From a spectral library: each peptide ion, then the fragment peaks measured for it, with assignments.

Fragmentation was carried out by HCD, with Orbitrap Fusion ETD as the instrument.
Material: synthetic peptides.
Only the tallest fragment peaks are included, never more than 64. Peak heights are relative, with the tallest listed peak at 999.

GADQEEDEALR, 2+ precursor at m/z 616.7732
101.07	166	a2
102.05	21	Imm-E
129.07	222	b2
133.06	145	?
147.41	25	?
172.11	13	?
175.12	205	y1
178.21	18	?
187.07	26	internal AD
195.08	14	?
199.07	14	?
199.18	47	?
226.08	57	b3-H2O
227.07	73	?
240.10	19	internal QE-H2O
241.08	58	?
244.09	526	b3
258.11	26	internal QE
261.12	171	?
288.20	138	y2
310.10	53	?
328.11	29	?
354.14	24	b4-H2O
355.12	73	b4-NH3
356.11	85	?
359.24	221	y3
369.14	21	?
372.15	55	b4
373.13	63	internal DQE
427.14	22	?
438.16	24	?
456.17	36	?
466.15	51	?
470.27	37	y4-H2O
477.22	32	?
483.18	34	b5-H2O
484.17	59	b5-NH3
485.15	43	?
486.22	226	y8-H2O^2+
488.28	270	y4
495.23	33	y8^2+
501.20	56	b5
526.22	30	?
535.23	145	?
543.74	13	y9-H2O^2+
544.23	144	y9-NH3^2+
552.74	27	y9^2+
585.29	26	y5-H2O
599.26	14	?
603.31	457	y5
607.77	31	parent-H2O^2+
714.34	99	y6-H2O
732.35	829	y6
825.37	26	?
843.38	146	y7-H2O
861.39	999	y7
954.42	33	?
971.44	43	y8-H2O
972.43	204	y8-NH3
989.45	155	y8
1005.49	47	?
1069.45	25	?
1087.45	24	y9-NH3
1104.48	150	y9
Estimated probability: 99%

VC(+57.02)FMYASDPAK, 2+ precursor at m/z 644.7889
110.07	80	?
117.10	190	?
120.08	179	Imm-F
129.10	221	y1-H2O
130.09	83	y1-NH3
133.04	76	Imm-C(cam)
136.08	165	Imm-Y
143.12	32	?
147.11	213	y1
147.41	36	?
175.12	32	?
178.21	82	?
218.15	36	y2
232.11	126	a2
243.08	152	?
251.15	30	?
256.17	46	?
260.11	401	b2
260.20	283	?
272.09	367	?
280.11	44	internal C(+57.02)F-CO
283.14	33	?
295.11	35	internal MY
297.19	30	y3-H2O
308.10	97	internal C(+57.02)F
315.20	437	y3
316.16	95	?
327.17	31	?
347.14	40	?
355.16	34	?
357.18	415	?
367.20	37	?
378.18	39	?
384.19	122	?
384.24	39	?
385.17	999	?
407.17	103	b3
430.23	28	y4
439.14	45	internal C(+57.02)FM
487.32	237	?
497.32	29	?
498.26	111	?
517.26	136	y5
532.23	74	?
558.26	32	?
586.25	166	y10-H2O^2+
588.30	228	y6
588.77	71	?
595.25	41	y10^2+
616.82	31	?
626.35	83	?
627.32	43	?
635.30	37	?
635.81	101	?
660.38	46	?
749.31	189	?
751.36	358	y7
858.44	36	?
876.46	151	?
882.40	349	y8
912.38	121	?
1029.47	700	y9
1072.42	31	?
1189.50	43	y10
Estimated probability: 99%

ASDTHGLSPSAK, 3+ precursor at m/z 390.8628
110.07	371	Imm-H
113.07	107	?
129.10	286	y1-H2O
130.09	162	y1-NH3
131.08	317	a2
147.11	346	y1
157.06	37	?
159.08	173	b2
167.09	22	internal HG-CO
185.09	38	internal SP
195.09	81	internal HG
200.14	49	y2-H2O
201.62	21	y4^2+
203.07	86	internal SD
211.12	41	internal TH-CO
218.15	231	y2
222.09	44	?
238.12	33	internal PSA-H2O
239.11	180	internal TH
256.13	24	internal PSA
305.18	92	y3
310.11	23	?
336.13	22	internal DTH-H2O
354.14	62	internal DTH
384.22	42	y4-H2O
395.17	47	?
398.72	915	y8^2+
402.23	428	y4
411.16	55	internal DTHG
413.18	116	?
422.72	62	?
423.16	57	?
425.20	20	?
440.24	82	y9-H2O^2+
441.17	106	internal SDTH
449.24	506	y9^2+
471.25	44	y5-H2O
480.18	24	?
489.27	288	y5
496.25	52	?
497.74	75	?
498.18	85	?
506.76	290	y10^2+
524.24	23	?
541.27	204	y11-H2O^2+
550.27	882	y11^2+
555.26	43	?
583.28	49	?
593.27	76	?
602.35	108	y6
611.28	187	?
641.37	33	y7-H2O
650.32	21	?
659.37	999	y7
680.30	100	?
698.31	150	?
751.35	24	?
777.35	41	?
795.36	23	?
796.43	177	y8
864.38	59	?
882.39	43	?
935.42	53	b10-H2O
953.43	46	b10
Estimated probability: 99%

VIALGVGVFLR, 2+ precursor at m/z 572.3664
103.51	26	?
120.08	12	Imm-F
129.10	13	?
157.13	62	internal IA-CO
175.12	46	y1
183.15	22	?
185.13	54	internal IA
185.16	596	a2
211.14	22	?
213.16	432	b2
215.10	13	?
239.18	12	?
242.15	33	internal ALG
243.12	15	?
270.18	15	internal LGV
284.20	392	b3
288.20	11	y2
298.21	17	internal IAL
313.22	34	?
328.19	23	?
341.22	63	internal ALGV
355.24	11	internal IALG
369.29	36	a4
397.28	18	b4
409.28	10	?
412.29	13	?
418.24	14	y3-NH3
426.31	20	a5
430.77	15	y8^2+
435.27	38	y3
440.28	40	?
454.30	37	b5
493.23	13	?
534.34	30	y4
553.37	16	b6
563.36	12	parent-H2O^2+
565.34	24	?
591.36	318	y5
690.43	126	y6
730.43	12	y7-NH3
747.45	762	y7
860.53	341	y8
931.57	999	y9
1044.66	35	y10
1045.65	12	y10 isotope
Estimated probability: 99%